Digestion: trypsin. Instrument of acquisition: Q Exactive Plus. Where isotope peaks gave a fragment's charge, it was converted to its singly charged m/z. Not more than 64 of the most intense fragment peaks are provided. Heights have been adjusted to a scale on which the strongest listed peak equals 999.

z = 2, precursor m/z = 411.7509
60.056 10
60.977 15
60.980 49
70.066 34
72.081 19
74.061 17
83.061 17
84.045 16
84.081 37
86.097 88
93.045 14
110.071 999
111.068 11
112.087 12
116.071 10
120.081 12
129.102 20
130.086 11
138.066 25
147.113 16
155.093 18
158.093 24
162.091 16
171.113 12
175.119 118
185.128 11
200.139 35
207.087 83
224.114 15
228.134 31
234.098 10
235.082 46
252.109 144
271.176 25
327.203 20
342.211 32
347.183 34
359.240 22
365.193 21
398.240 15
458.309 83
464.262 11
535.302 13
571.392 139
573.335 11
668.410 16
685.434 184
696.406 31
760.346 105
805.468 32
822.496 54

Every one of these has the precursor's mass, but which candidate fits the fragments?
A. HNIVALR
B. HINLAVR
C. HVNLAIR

HNIVALR, option A.

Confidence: 99%
What each peak is: 72.08 imm V; 86.10 imm L/I; 110.07 imm H; 112.09 imm R-NH3; 158.09 y1-NH3; 171.11 internal VA; 175.12 y1; 185.13 internal AL; 200.14 internal NI-CO; 224.11 a2; 228.13 internal NI; 234.10 b2-H2O; 235.08 b2-NH3; 252.11 b2; 271.18 y2-NH3; 327.20 internal NIV; 342.21 y3-NH3; 347.18 b3-H2O; 359.24 y3; 365.19 b3; 398.24 internal NIVA; 458.31 y4; 464.26 b4; 535.30 b5; 571.39 y5; 668.41 y6-NH3; 685.43 y6; 822.50 precursor